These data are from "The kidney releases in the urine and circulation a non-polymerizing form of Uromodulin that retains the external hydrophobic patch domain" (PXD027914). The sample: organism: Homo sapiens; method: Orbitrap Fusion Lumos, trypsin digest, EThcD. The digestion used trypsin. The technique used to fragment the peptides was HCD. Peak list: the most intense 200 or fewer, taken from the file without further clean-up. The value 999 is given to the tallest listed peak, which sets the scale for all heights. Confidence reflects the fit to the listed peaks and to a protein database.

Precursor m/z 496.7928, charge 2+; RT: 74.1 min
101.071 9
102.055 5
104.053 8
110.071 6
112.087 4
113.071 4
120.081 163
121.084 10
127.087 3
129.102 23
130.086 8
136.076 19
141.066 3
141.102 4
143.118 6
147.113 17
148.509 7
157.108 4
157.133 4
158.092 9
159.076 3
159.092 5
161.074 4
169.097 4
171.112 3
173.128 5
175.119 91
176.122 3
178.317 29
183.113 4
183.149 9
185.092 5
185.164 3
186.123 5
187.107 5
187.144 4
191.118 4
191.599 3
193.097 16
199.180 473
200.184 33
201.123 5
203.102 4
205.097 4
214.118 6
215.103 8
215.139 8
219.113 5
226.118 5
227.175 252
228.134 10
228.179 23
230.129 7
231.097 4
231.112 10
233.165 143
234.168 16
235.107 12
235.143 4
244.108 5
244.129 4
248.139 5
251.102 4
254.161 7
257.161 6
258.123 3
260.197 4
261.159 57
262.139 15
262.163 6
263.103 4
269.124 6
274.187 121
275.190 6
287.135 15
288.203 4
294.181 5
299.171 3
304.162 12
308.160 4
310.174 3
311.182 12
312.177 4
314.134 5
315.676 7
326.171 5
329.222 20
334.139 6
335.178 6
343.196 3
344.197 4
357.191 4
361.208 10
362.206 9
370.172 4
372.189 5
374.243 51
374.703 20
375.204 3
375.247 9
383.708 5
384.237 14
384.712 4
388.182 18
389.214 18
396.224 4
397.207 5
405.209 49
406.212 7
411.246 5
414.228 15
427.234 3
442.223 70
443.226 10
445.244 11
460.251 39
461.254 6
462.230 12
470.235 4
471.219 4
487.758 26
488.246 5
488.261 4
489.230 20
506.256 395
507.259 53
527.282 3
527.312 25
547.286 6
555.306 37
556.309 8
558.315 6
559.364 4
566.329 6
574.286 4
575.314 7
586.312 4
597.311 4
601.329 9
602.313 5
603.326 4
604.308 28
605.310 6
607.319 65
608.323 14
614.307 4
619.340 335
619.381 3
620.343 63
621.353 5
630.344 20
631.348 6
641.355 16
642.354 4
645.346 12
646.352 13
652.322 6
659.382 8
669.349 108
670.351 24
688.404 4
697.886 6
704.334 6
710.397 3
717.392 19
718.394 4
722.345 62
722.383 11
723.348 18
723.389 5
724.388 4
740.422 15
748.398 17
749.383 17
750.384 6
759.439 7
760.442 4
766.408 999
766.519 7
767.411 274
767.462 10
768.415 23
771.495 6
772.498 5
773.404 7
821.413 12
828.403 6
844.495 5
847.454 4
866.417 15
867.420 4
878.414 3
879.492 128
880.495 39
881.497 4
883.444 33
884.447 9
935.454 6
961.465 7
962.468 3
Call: LLFITTER 99%
Theoretical neutral mass: 991.5702 Da
Error: +0.8 ppm
Bonds covered: 7 of 7
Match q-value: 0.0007
Residues whose order the peaks leave open: none
What each peak is: {"102.055": "imm(E)", "112.087": "imm(R-NH3)", "120.081": "imm(F)", "121.084": "imm(F) M+1", "157.108": "y1-H2O", "158.092": "y1-NH3", "175.119": "y1", "176.122": "y1 M+1", "185.092": "TT-H2O internal", "187.144": "IT-CO internal", "199.180": "a2", "200.184": "a2 M+1", "203.102": "TT internal", "215.139": "IT internal", "227.175": "b2", "228.179": "b2 M+1", "231.097": "TE internal", "233.165": "LF-CO internal", "234.168": "LF-CO internal M+1", "261.159": "LF internal", "262.163": "LF internal M+1", "287.135": "y2-NH3", "304.162": "y2", "310.174": "y5^2", "344.197": "FIT-H2O internal", "362.206": "FIT internal", "374.243": "b3", "374.703": "y6-H2O^2", "375.204": "y6-H2O^2 M+1", "375.247": "b3 M+1", "383.708": "y6^2", "388.182": "y3-NH3", "405.209": "y3", "406.212": "y3 M+1", "488.246": "y4-H2O", "489.230": "y4-NH3", "506.256": "y4", "507.259": "y4 M+1", "601.329": "y5-H2O", "602.313": "y5-NH3", "619.340": "y5", "620.343": "y5 M+1", "748.398": "y6-H2O", "749.383": "y6-NH3", "750.384": "y6-NH3 M+1", "766.408": "y6", "767.411": "y6 M+1", "768.415": "y6 M+2", "879.492": "y7", "880.495": "y7 M+1", "881.497": "y7 M+2"}
Probably co-isolated: INADGQEEDIPLTHVHLGDHLR, 5+, precursor 496.65. Ions: b2 228.134, y2 288.203, b3 299.171, b5 471.219, y5 597.311, y6 710.397, y7 847.454